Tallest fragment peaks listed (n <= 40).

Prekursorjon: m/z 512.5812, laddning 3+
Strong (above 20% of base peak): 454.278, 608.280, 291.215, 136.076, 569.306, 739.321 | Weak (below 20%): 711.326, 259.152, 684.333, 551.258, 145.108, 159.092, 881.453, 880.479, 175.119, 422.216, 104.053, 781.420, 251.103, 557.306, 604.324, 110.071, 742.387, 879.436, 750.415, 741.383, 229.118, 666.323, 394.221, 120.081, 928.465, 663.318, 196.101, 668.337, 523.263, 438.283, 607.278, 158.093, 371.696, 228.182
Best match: (itraq4)-NYEGMIDN(deam)YK(itraq4) (99%)
Elemental formula: C62[13C]6H102N14[15N]2O22S | Precursor mass error: +0.0 ppm | Matched intensity: 77% | Cleavages seen: 9 of 9 | Residues whose order the peaks leave open: none
Fragment annotation: 291.215: y1, 454.278: y2, 569.306: y3, 684.333: y4, 928.465: y6, 259.152: b1, 422.216: b2, 551.258: b3, 608.280: b4, 739.321: b5, 666.323: y4-H2O, 394.221: a2, 523.263: a3, 711.326: a5, 229.118: int. ID, 104.053: immonium M, 136.076: immonium Y, 145.108: intact tag

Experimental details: The sample derives from Mus musculus. Sample conditions: material: sperm; itraq mix: Cmtm4 knockout and wild type. The digesting enzyme was trypsin. Data acquired on Q Exactive.